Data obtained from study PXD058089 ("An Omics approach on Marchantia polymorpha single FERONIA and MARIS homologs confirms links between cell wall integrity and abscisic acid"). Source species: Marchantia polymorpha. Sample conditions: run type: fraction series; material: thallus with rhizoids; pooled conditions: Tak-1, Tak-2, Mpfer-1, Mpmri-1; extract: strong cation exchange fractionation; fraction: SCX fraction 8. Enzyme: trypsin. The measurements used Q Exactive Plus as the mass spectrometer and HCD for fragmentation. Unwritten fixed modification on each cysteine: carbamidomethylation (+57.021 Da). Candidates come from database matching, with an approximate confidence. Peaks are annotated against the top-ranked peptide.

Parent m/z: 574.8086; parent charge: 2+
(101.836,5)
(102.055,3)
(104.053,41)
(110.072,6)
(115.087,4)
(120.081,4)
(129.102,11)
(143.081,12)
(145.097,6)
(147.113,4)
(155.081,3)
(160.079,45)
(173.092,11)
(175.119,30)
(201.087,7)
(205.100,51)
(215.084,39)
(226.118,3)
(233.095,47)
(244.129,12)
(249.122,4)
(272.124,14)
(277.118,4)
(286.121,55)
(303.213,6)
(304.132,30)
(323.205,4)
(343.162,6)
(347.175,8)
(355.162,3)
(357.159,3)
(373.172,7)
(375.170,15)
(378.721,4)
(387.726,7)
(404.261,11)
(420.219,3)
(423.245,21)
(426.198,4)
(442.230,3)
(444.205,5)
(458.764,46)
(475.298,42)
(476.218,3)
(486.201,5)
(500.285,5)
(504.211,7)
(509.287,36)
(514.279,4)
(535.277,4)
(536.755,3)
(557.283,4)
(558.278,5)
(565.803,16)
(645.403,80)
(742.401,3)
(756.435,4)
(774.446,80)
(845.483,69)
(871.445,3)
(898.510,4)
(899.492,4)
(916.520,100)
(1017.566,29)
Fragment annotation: imm E 102.055; imm M 104.053; int. AA-CO 115.087; int. AA 143.081; int. TA-CO 145.097; int. TA-H2O 155.081; int. TA 173.092; y1 175.119; int. AE 201.087; a2 205.100; b2-H2O 215.084; int. TAA-H2O 226.118; b2 233.095; int. TAA 244.129; int. AAE 272.124; b3-H2O 286.121; y2 303.213; b3 304.132; y6^2+ 323.205; int. AAEA 343.162; a4 347.175; b4-H2O 357.159; int. TAAE 373.172; b4 375.170; y7-H2O^2+ 378.721; y7^2+ 387.726; y3 404.261; y8^2+ 423.245; y9^2+ 458.764; y4 475.298; a5 476.218; b5-H2O 486.201; y10-H2O^2+ 500.285; b5 504.211; y10^2+ 509.287; p-H2O^2+ 565.803; y6 645.403; y7-H2O 756.435; y7 774.446; y8 845.483; y9-H2O 898.510; y9-NH3 899.492; y9 916.520; y10 1017.566
Candidates:
* MTAAEAVATKR	99%
Intensity explained: 89%; Cleavages seen: 9 of 10; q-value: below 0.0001; Protein's organism: Marchantia polymorpha; Measured neutral mass: 1147.603 Da; Stretches of unproven order: A6-V7